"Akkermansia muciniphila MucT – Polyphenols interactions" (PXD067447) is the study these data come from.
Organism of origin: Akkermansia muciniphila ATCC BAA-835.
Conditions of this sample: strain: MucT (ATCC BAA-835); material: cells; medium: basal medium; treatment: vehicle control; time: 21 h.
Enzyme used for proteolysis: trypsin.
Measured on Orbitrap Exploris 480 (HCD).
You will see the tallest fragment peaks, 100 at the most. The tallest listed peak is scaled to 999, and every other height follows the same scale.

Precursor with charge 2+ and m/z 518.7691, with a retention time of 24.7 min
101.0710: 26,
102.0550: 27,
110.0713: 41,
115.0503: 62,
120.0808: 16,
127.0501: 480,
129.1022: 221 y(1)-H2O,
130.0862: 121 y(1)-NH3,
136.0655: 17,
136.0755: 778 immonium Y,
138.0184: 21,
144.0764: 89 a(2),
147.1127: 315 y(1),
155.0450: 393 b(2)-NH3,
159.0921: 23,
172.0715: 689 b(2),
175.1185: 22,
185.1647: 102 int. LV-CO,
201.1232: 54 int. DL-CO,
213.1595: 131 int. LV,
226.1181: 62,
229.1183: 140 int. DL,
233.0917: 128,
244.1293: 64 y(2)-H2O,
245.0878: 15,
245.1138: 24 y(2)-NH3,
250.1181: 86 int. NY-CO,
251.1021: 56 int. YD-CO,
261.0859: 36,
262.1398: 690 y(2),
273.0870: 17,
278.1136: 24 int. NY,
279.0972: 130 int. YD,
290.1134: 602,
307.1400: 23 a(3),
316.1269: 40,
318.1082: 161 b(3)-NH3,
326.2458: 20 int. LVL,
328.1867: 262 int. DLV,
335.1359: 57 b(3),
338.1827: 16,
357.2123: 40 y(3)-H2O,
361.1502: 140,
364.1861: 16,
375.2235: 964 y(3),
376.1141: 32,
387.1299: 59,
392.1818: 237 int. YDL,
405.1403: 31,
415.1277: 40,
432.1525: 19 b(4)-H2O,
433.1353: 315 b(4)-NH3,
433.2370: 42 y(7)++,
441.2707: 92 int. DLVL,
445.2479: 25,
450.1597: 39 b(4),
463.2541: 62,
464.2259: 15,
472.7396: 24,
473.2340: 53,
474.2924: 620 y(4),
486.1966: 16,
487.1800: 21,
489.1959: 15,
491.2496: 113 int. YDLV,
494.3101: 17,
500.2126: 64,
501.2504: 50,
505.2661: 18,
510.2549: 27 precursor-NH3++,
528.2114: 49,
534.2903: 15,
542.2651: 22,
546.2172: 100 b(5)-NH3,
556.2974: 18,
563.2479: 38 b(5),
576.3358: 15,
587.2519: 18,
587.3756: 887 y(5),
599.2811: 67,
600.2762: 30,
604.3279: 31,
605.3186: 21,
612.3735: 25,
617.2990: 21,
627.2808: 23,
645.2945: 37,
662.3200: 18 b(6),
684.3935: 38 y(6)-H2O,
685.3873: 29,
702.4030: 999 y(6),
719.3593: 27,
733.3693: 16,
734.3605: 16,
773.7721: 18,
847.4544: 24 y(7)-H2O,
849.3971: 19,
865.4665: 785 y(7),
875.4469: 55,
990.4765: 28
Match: GNYDLVLDK (near certain)
Mods: none
Elemental formula: C46H73N11O16
Calculated monoisotopic mass: 1035.5237 Da
Error: -0.0 ppm
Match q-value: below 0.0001
Protein: Outer membrane chaperone Skp (OmpH) (Amuc_0405, B2UND1)
Residues: 148-156
Precursor neutral mass: 1035.524 Da
Stretches of unproven order: G1-N2